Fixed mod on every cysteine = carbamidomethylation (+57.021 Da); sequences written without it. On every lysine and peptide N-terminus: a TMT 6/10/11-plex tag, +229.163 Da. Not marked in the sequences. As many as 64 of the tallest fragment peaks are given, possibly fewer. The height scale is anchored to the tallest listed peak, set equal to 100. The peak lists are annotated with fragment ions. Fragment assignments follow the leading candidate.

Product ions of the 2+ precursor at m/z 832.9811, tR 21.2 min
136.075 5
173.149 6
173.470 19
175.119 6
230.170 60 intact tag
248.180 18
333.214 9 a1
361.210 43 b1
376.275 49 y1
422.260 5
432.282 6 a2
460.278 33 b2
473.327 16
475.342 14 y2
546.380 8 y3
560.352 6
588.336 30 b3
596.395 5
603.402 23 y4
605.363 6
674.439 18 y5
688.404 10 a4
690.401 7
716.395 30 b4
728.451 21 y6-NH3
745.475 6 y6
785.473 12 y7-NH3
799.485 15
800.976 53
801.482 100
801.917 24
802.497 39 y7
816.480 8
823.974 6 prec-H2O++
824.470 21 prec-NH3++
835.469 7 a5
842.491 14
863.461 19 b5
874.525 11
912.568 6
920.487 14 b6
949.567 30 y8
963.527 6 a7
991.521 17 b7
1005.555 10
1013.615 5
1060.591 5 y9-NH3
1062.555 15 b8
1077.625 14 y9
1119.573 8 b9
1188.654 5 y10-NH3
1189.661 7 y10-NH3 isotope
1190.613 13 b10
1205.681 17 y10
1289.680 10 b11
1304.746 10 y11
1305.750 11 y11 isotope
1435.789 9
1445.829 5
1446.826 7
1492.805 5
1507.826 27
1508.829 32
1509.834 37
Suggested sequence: MVQQFGAAGAVK, probability 0.99
PTMs: only the fixed ones; Calculated monoisotopic mass: 1663.9485 Da; Precursor mass error: -0.5 ppm; Explained intensity: 58%; Neutral mass: 1663.948 Da; Order not fixed by the main ion series: none

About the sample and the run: Sample from Thermochaetoides thermophila. Sample details: strain: CGMCC 3.17990; material: mycelium; medium: CCM medium; time: 3 days growth; temperature: 30, 50 and 55 °C mixed in one TMT set; fraction: 5. Protein cleavage by trypsin. Measured on Q Exactive Plus (HCD).